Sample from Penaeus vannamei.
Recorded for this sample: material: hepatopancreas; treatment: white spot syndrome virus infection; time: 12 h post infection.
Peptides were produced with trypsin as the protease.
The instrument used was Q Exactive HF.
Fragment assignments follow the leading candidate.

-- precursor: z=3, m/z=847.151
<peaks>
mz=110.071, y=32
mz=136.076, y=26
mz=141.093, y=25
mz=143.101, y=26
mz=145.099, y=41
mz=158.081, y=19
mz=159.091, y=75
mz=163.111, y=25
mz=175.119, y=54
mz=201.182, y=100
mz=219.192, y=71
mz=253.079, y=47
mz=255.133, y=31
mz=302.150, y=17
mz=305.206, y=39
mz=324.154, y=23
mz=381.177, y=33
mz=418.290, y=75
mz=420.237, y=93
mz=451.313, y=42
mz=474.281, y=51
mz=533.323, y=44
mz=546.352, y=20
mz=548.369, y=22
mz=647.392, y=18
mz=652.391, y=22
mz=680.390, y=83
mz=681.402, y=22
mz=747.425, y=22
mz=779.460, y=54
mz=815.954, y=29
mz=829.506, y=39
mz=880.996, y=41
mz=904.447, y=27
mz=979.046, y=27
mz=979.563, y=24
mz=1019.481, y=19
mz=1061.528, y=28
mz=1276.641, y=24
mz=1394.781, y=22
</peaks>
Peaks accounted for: 420.237 b_1; 680.390 b_3; 159.091 immonium W; 779.460 b_4; 175.119 y_1; 474.281 y_3; 533.323 b_2; 880.996 y_12²⁺; 904.447 y_7; 652.391 a_3; 1019.481 y_8
Rank 1: [iTRAQ8plex]-DLFVPVIK[iTRAQ8plex]DQ[Deamidated]VSDLWR (90%)
Modifications: an iTRAQ 8-plex tag on the N-terminus, an iTRAQ 8-plex tag on K8 and deamidation on Q10; Molecular formula: C104[13C]14H187N27[15N]2O32; Matched intensity: 37%; Stretches of unproven order: P5-K8, Q10-D13, L14-W15